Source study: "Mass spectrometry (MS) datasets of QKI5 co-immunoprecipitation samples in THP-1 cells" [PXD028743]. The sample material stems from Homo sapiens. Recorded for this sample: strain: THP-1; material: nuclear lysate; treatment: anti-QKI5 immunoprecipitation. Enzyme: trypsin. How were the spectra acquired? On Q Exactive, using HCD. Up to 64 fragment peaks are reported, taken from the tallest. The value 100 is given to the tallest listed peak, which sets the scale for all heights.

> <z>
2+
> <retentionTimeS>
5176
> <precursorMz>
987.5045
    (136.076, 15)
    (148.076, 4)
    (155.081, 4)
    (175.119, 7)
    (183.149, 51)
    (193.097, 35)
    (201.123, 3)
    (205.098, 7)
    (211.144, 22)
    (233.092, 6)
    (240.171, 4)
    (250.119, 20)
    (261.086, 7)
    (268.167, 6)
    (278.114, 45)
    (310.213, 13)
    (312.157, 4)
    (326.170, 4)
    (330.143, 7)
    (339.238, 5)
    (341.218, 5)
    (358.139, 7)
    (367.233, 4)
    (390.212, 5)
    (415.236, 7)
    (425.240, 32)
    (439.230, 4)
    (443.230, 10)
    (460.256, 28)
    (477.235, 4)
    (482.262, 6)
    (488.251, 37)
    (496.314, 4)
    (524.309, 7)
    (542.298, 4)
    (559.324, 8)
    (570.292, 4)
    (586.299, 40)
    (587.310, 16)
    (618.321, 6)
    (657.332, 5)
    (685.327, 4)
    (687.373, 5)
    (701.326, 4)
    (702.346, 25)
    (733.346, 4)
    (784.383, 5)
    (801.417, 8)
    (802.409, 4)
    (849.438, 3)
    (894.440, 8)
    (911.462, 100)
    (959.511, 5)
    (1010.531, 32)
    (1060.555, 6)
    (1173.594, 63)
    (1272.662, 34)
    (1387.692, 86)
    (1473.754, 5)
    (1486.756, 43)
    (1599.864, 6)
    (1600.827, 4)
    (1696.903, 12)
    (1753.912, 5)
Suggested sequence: [+57.0215]-YGPIVDVYVPLDFYTR
ID confidence: 85%
Other contenders: none of these (15%)
Formula: C95H136N20O26
Calculated mass: 1972.9935 Da
Error: +0.5 ppm
Intensity explained: 82%
Bond coverage: 12 of 15
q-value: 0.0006
Source protein: Serine/arginine-rich splicing factor 10 (SRSF10, O75494)
Position in protein: 33-48
Organism: Homo sapiens
Fragment matches:
ion	m/z
y7	911.462
y11	1387.692
y9	1173.594
PI-CO internal	183.149
b2	278.114
y12	1486.756
y4	586.299
b4	488.251
a1	193.097
y10	1272.662
PIVD internal	425.240
y8	1010.531
a4	460.256
b6	702.346
PI internal	211.144
a2	250.119
imm. Y	136.076
PIV internal	310.213
y14	1696.903
b7	801.417
y7-NH3	894.440
y1	175.119
PIVDV internal	524.309
GPI internal	268.167
PIVDVY internal	687.373
y15	1753.912
PLD internal	326.170
VDVY internal	477.235
GPIV internal	367.233
y5	701.326
GP internal	155.081
y3	439.230